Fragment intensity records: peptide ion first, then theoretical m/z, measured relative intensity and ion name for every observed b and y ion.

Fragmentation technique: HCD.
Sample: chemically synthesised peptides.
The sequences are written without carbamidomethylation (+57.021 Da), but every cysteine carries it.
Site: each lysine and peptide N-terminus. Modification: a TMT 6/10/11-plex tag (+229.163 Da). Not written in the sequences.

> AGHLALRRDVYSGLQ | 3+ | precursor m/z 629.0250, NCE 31
1) 147.076 = 100 <y1>
2) 248.147 = 3 <b3++>
3) 260.160 = 16 <y2>
4) 301.207 = 4 <b1>
5) 304.690 = 6 <b4++>
6) 317.182 = 5 <y3>
7) 340.208 = 6 <b5++>
8) 358.229 = 3 <b2>
9) 404.214 = 9 <y4>
10) 474.801 = 6 <b7++>
11) 495.288 = 10 <b3>
12) 552.851 = 8 <b8++>
13) 567.277 = 4 <y5>
14) 603.833 = 2 <y10++>
15) 608.372 = 9 <b4>
16) 610.365 = 59 <b9++>
17) 659.899 = 4 <b10++>
18) 666.346 = 9 <y6>
19) 741.431 = 3 <b11++>
20) 764.423 = 3 <y13++>
21) 792.934 = 9 <y14++>
22) 813.457 = 15 <b13++>
23) 869.999 = 12 <b14++>

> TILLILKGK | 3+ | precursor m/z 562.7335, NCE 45
1) 331.218 = 80 <b1>
2) 376.276 = 20 <y1>
3) 395.781 = 8 <y3++>
4) 433.297 = 70 <y2>
5) 444.302 = 71 <b2>
6) 452.323 = 14 <y4++>
7) 508.865 = 15 <y5++>
8) 557.386 = 100 <b3>
9) 565.407 = 14 <y6++>
10) 621.949 = 13 <y7++>
11) 627.452 = 6 <b7++>
12) 655.962 = 2 <b8++>
13) 670.470 = 88 <b4>
14) 678.491 = 6 <y8++>
15) 783.554 = 41 <b5>
16) 790.555 = 21 <y3>
17) 896.638 = 13 <b6>
18) 903.639 = 24 <y4>
19) 1016.723 = 15 <y5>
20) 1129.807 = 10 <y6>
21) 1242.891 = 3 <y7>

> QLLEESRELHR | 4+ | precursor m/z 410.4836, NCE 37
1) 175.119 = 36 <y1>
2) 312.178 = 8 <y2>
3) 355.706 = 1 <y5++>
4) 358.229 = 100 <b1>
5) 399.222 = 23 <y6++>
6) 425.262 = 6 <y3>
7) 463.744 = 16 <y7++>
8) 471.313 = 61 <b2>
9) 528.265 = 46 <y8++>
10) 554.305 = 7 <y4>
11) 584.397 = 5 <b3>
12) 584.807 = 12 <y9++>
13) 641.349 = 1 <y10++>

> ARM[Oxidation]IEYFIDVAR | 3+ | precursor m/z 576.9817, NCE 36
1) 175.119 = 69 <y1>
2) 229.158 = 20 <b2++>
3) 246.156 = 6 <y2>
4) 301.207 = 6 <b1>
5) 302.676 = 4 <b3++>
6) 345.224 = 100 <y3>
7) 423.739 = 8 <b5++>
8) 460.251 = 31 <y4>
9) 505.271 = 6 <b6++>
10) 573.336 = 35 <y5>
11) 578.805 = 10 <b7++>
12) 604.344 = 4 <b3>
13) 635.347 = 2 <b8++>
14) 692.860 = 29 <b9++>
15) 717.428 = 6 <b4>
16) 720.404 = 33 <y6>
17) 742.394 = 2 <b10++>
18) 883.467 = 31 <y7>
19) 1012.510 = 10 <y8>
20) 1125.594 = 8 <y9>